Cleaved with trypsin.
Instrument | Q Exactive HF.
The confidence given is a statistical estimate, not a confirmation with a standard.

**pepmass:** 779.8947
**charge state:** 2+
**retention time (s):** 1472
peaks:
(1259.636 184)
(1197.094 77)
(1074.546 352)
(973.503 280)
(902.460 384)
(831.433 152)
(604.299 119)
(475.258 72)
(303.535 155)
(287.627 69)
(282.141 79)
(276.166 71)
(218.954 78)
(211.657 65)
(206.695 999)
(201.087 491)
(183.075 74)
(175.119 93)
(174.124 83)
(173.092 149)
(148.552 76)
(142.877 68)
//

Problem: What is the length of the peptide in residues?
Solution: Residue count: 15.

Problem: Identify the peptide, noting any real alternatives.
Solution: {"EAVGQTAANIEQATR": "99%"}

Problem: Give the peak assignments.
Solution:
| m/z | ion |
|---|---|
| 175.119 | y1 +R |
| 276.166 | y2 +T |
| 475.258 | y4 +QA |
| 604.299 | y5 +E |
| 831.433 | y7 +NI |
| 902.460 | y8 +A |
| 973.503 | y9 +A |
| 1074.546 | y10 +T |
| 1259.636 | y12 +GQ |
| 201.087 | b2 +EA |
| 183.075 | b2-H2O |
| 282.141 | b3-H2O |
| 173.092 | a2 |

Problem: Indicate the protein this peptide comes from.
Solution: Large ribosomal subunit protein uL6 (rpl6, Q8U015), residues 145 to 159.

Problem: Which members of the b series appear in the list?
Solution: b2.

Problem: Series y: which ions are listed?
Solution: y1, y2, y4, y5, y7, y8, y9, y10 and y12.

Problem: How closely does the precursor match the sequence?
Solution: Computed m/z 779.8946, giving +0.1 ppm error.